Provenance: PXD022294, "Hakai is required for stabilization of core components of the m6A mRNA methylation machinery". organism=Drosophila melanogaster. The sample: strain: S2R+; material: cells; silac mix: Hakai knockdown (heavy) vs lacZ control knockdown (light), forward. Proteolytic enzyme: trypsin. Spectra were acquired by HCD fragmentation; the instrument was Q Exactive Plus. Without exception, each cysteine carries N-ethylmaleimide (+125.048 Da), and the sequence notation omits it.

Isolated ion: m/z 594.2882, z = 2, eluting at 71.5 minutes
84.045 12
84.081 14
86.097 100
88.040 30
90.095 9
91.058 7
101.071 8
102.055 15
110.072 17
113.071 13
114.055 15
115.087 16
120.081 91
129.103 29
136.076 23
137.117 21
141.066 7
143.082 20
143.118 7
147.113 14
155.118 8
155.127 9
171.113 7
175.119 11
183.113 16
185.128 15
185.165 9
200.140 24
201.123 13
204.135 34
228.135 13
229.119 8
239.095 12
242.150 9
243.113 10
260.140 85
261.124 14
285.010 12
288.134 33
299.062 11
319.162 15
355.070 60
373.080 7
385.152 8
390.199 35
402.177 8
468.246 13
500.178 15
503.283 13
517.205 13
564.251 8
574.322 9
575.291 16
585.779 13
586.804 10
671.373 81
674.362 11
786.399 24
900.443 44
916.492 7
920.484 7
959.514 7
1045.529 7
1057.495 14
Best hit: (+26.02)-NFNDPAIADGK
Match probability: 0.75
Peak annotations: {"84.08": "imm. K-NH3", "86.10": "imm. L/I", "88.04": "imm. D", "113.07": "a1", "120.08": "imm. F", "129.10": "y1-H2O", "141.07": "b1", "147.11": "y1", "185.13": "internal-AI", "204.14": "y2", "260.14": "a2", "288.13": "b2", "319.16": "y3", "385.15": "b3-NH3", "390.20": "y4", "402.18": "b3", "468.25": "internal-PAIAD", "500.18": "b4-NH3", "503.28": "y5", "517.21": "b4", "574.32": "y6", "585.78": "p-NH3 2+", "671.37": "y7", "786.40": "y8", "900.44": "y9"}